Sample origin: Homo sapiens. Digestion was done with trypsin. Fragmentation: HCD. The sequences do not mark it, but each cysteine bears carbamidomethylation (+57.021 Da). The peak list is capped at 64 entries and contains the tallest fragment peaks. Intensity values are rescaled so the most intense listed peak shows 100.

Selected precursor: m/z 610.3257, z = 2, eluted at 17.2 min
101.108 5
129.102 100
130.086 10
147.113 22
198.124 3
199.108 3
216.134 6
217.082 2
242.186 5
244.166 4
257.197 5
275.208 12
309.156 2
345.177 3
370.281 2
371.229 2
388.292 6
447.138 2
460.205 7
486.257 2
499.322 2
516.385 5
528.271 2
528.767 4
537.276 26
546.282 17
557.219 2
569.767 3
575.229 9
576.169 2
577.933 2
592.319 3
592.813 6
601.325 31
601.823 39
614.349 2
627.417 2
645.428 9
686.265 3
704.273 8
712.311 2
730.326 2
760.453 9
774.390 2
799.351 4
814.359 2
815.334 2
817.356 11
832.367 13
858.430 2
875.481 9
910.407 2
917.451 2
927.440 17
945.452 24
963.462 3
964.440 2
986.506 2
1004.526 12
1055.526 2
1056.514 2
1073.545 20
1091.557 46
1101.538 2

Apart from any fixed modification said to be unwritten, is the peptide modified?
No modifications to list.

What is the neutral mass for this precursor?
That works out to 1218.637 Da: (m/z − 1.00728) × 2.

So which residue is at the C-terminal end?
Lysine, written K.

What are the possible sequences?
KSEDDEKLKK
Confidence in the match: 99%

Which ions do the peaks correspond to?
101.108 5 a1
129.102 100 y1-H2O
130.086 10 y1-NH3
147.113 22 y1
198.124 3 b2-H2O
199.108 3 b2-NH3
216.134 6 b2
217.082 2 internal SE
242.186 5 internal KL
244.166 4 unknown
257.197 5 y2-H2O
275.208 12 y2
309.156 2 unknown
345.177 3 b3
370.281 2 y3-H2O
371.229 2 internal EKL
388.292 6 y3
447.138 2 internal SEDD
460.205 7 b4
486.257 2 internal DEKL
499.322 2 internal EKLK
516.385 5 y4
528.271 2 b9-H2O^2
528.767 4 b9-NH3^2
537.276 26 b9^2
546.282 17 y9^2
557.219 2 b5-H2O
569.767 3 unknown
575.229 9 b5
576.169 2 unknown
577.933 2 unknown
592.319 3 unknown
592.813 6 unknown
601.325 31 parent-H2O^2
601.823 39 parent-H2O^2 isotope
614.349 2 unknown
627.417 2 y5-H2O
645.428 9 y5
686.265 3 b6-H2O
704.273 8 b6
712.311 2 unknown
730.326 2 unknown
760.453 9 y6
774.390 2 unknown
799.351 4 unknown
814.359 2 b7-H2O
815.334 2 b7-NH3
817.356 11 unknown
832.367 13 b7
858.430 2 unknown
875.481 9 y7
910.407 2 unknown
917.451 2 a8
927.440 17 b8-H2O
945.452 24 b8
963.462 3 unknown
964.440 2 unknown
986.506 2 y8-H2O
1004.526 12 y8
1055.526 2 b9-H2O
1056.514 2 b9-NH3
1073.545 20 b9
1091.557 46 y9
1101.538 2 unknown

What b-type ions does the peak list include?
b2, b3, b4, b5, b6, b7, b8 and b9.

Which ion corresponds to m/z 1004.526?
m/z 1004.526 is labelled y8, which refers to the last 8 residues (EDDEKLKK), charge 1+.

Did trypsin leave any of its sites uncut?
3 (after K1, K7 and K9).